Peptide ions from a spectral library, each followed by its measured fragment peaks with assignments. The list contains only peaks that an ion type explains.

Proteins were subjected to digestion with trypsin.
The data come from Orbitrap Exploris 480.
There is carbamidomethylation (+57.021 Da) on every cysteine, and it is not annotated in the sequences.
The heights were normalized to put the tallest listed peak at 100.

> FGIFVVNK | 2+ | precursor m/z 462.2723
776.463;11 (y7) / 719.445;4 (y6) / 606.362;22 (y5)
459.294;8 (y4) / 417.249;4 (internal GIFV) / 360.226;11 (y3)
318.182;9 (b3) / 261.157;19 (y2) / 205.098;9 (b2)
177.102;5 (a2) / 147.113;30 (y1) / 130.086;17 (y1-NH3)
129.102;46 (y1-H2O) / 120.081;100 (immonium F)
P(correct): 99%

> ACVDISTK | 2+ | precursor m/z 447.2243
822.400;31 (y7) / 804.393;8 (y7-H2O) / 662.371;100 (y6)
563.303;63 (y5) / 375.133;8 (internal CVD) / 335.193;39 (y3)
248.161;22 (y2) / 232.075;35 (b2) / 204.080;17 (a2)
147.113;27 (y1) / 133.043;8 (immonium C(cam)) / 130.086;14 (y1-NH3)
129.102;38 (y1-H2O)
P(correct): 99%